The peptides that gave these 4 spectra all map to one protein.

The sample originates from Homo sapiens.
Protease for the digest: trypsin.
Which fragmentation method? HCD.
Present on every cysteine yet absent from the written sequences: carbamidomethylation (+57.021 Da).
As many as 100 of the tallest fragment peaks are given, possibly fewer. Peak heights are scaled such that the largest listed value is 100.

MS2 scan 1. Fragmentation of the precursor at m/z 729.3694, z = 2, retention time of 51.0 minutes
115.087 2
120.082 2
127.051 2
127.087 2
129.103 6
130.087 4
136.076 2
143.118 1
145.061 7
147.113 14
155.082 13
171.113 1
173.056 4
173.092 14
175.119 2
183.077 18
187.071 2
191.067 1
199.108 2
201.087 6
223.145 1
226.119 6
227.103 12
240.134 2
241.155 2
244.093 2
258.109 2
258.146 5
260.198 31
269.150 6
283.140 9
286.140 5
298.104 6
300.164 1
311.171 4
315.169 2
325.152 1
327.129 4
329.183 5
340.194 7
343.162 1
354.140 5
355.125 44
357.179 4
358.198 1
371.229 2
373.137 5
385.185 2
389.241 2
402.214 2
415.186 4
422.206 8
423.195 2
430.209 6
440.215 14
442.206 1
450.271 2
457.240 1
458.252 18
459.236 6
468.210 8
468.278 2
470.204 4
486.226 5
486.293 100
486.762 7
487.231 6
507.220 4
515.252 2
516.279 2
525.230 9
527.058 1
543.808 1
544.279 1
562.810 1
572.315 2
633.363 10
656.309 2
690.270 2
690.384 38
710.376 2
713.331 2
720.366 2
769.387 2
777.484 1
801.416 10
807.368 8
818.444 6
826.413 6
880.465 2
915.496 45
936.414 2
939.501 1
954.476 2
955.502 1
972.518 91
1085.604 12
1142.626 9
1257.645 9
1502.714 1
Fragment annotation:
immonium F: 120.082
int GP-CO: 127.087
y1-H2O+: 129.103
y1-NH3+: 130.087
int GL-CO: 143.118
int N(deam)G-CO: 145.061
y1+: 147.113
int GP: 155.082
int GL: 171.113
int N(deam)G: 173.056
a2+: 173.092
b2-H2O+: 183.077
int AN(deam): 187.071
int PE-CO: 199.108
b2+: 201.087
int PQ: 226.119
int PE: 227.103
int AN(deam)G: 244.093
y2+: 260.198
int GPQ: 283.140
int N(deam)GL: 286.140
b3-H2O+: 298.104
int N(deam)GLG: 343.162
b4-H2O+: 355.125
int AN(deam)GL: 357.179
y3-H2O+: 371.229
b4+: 373.137
y3+: 389.241
int PQGF: 430.209
y8++: 458.252
b5-H2O+: 468.210
b5+: 486.226
y4+: 486.293
y9++: 486.762
b6-H2O+: 525.230
y11-H2O++: 562.810
y5+: 633.363
int PQGFPE: 656.309
y6+: 690.384
precursor-H2O++: 720.366
y7-NH3+: 801.416
b9-H2O+: 807.368
y7+: 818.444
y8+: 915.496
y9+: 972.518
y10+: 1085.604
y11+: 1142.626
y12+: 1257.645
Candidate peptides:
#1 EAN(deam)GLGPQGFPELK, secure

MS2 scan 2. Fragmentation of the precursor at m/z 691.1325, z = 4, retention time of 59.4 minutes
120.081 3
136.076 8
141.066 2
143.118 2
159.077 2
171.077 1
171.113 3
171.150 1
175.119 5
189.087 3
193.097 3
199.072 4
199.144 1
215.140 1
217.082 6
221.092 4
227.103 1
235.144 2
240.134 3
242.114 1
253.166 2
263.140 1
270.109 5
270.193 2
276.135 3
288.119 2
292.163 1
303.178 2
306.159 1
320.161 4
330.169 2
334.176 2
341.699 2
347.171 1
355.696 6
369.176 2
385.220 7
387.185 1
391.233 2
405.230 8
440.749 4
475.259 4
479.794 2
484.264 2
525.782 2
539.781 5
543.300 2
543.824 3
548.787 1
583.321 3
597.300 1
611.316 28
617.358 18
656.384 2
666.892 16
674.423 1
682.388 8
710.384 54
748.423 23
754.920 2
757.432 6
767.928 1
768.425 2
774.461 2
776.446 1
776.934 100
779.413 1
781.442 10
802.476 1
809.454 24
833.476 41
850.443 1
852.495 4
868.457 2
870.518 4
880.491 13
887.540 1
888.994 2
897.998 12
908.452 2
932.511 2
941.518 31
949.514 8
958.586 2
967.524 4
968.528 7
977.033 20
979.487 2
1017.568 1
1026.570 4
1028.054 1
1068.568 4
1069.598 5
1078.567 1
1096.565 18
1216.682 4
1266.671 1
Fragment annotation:
immonium F: 120.081
immonium Y: 136.076
int AS-H2O: 141.066
int VA-CO: 143.118
int AS: 159.077
int VA: 171.113
int VV-CO: 171.150
y1+: 175.119
int SE-CO: 189.087
int GY-CO: 193.097
int SE-H2O: 199.072
int VV: 199.144
int IT: 215.140
int SE: 217.082
int GY: 221.092
int PE: 227.103
int YV-CO: 235.144
b2-NH3+: 253.166
int YV: 263.140
int ASE-H2O: 270.109
b2+: 270.193
int FQ: 276.135
int ASE: 288.119
y2+: 303.178
b5++: 306.159
int GYV: 320.161
int SEL: 330.169
int LGY: 334.176
int FQA: 347.171
b6++: 355.696
b3+: 385.220
int VASE: 387.185
b7++: 405.230
b8++: 440.749
b9-H2O++: 475.259
y8++: 479.794
b9++: 484.264
b10-H2O++: 539.781
y4-NH3+: 543.300
y9++: 543.824
b10++: 548.787
a5+: 583.321
b5+: 611.316
y10++: 617.358
y5-NH3+: 656.384
y11++: 666.892
a6+: 682.388
b6+: 710.384
y12++: 748.423
y6-NH3+: 757.432
y13-H2O++: 767.928
y13-NH3++: 768.425
y6+: 774.461
y13++: 776.934
b7+: 809.454
y14++: 833.476
a8+: 852.495
y7-NH3+: 870.518
b8+: 880.491
y7+: 887.540
y15-H2O++: 888.994
y15++: 897.998
y16-H2O++: 932.511
y16++: 941.518
b9-H2O+: 949.514
y8+: 958.586
b9+: 967.524
y17-NH3++: 968.528
y17++: 977.033
y18-H2O++: 1017.568
y18++: 1026.570
a10+: 1068.568
b10+: 1096.565
y10-NH3+: 1216.682
b12+: 1266.671
Candidate peptides:
#1 LRDPEVVASELGYVFQAITLTRQR, secure

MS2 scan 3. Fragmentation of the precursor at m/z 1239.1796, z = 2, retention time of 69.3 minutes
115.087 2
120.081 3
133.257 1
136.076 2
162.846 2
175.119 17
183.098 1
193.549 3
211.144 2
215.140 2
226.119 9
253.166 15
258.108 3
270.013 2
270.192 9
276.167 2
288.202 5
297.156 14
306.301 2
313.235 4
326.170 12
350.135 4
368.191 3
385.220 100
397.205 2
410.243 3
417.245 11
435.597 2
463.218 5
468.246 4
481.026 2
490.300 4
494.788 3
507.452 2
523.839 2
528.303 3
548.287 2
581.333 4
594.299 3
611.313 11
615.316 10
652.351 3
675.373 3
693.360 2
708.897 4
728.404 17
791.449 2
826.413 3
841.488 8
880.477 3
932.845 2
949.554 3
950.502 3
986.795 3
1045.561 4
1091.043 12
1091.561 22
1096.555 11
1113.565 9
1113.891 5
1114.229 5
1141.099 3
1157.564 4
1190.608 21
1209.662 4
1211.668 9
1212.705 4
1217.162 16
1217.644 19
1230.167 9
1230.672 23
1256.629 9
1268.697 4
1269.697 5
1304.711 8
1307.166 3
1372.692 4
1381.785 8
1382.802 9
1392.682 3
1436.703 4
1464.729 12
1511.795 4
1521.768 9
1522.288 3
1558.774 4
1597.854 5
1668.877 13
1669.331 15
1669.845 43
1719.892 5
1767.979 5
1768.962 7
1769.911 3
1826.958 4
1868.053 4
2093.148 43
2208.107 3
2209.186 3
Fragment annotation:
immonium F: 120.081
immonium Y: 136.076
y1+: 175.119
int IT: 215.140
b2-NH3+: 253.166
b2+: 270.192
y2+: 276.167
int PEV: 326.170
b3-NH3+: 368.191
b3+: 385.220
int ELGY: 463.218
y4+: 490.300
b5-NH3+: 594.299
b5+: 611.313
b6-NH3+: 693.360
b7-H2O+: 791.449
b8+: 880.477
y8+: 949.554
b9-NH3+: 950.502
b10+: 1096.555
b11+: 1209.662
y10+: 1211.668
precursor-H2O++: 1230.167
precursor-NH3++: 1230.672
y11+: 1268.697
y11+ isotope: 1269.697
y12+: 1381.785
b14-NH3+: 1511.795
y14+: 1597.854
y15+: 1668.877
y16+: 1767.979
y19+: 2093.148
Candidate peptides:
#1 LRDPEVVASELGYVFQAITLTR, secure

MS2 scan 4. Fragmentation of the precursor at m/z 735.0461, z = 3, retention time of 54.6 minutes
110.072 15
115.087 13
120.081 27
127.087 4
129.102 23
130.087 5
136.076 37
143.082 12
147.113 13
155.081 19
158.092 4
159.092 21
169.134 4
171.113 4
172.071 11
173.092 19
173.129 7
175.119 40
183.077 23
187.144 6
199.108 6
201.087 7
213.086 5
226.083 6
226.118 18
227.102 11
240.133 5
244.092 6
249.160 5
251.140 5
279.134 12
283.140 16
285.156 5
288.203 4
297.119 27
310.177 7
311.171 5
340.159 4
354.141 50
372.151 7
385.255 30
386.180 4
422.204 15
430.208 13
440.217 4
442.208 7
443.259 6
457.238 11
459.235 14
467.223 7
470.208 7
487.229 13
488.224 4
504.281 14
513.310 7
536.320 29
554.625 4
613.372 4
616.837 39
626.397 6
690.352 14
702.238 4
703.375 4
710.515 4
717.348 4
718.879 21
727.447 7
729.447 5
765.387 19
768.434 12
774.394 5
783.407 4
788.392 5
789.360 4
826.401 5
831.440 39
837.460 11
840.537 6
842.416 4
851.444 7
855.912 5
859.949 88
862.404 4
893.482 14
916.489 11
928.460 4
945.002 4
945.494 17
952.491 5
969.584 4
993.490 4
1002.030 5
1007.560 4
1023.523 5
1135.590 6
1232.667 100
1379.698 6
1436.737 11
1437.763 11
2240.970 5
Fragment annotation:
immonium F: 120.081
int GP-CO: 127.087
int GP: 155.081
y1-NH3+: 158.092
int GL: 171.113
int NG: 172.071
a2+: 173.092
y1+: 175.119
b2-H2O+: 183.077
int PE-CO: 199.108
b2+: 201.087
int PQ: 226.118
int PE: 227.102
int GPQ: 283.140
int NGL: 285.156
y2+: 288.203
b3-H2O+: 297.119
int GPQG: 340.159
b4-H2O+: 354.141
b4+: 372.151
int PQGF: 430.208
b5-H2O+: 467.223
y4+: 536.320
y10++: 616.837
y12++: 718.879
y6+: 765.387
y13-NH3++: 774.394
y14++: 831.440
y15-NH3++: 851.444
y15++: 859.949
y7+: 893.482
y16++: 916.489
y17++: 945.002
y18++: 1002.030
y10+: 1232.667
y12+: 1436.737
Candidate peptides:
#1 EANGLGPQGFPELKNDTFLR, secure

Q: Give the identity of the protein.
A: Uroporphyrinogen decarboxylase (UROD, P06132).

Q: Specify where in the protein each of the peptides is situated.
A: EANGLGPQGFPELK (2-15), EANGLGPQGFPELKNDTFLR (2-21), LRDPEVVASELGYVFQAITLTR (121-142), LRDPEVVASELGYVFQAITLTRQR (121-144).

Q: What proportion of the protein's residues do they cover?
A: The covered part amounts to 44 of 367 residues (12%).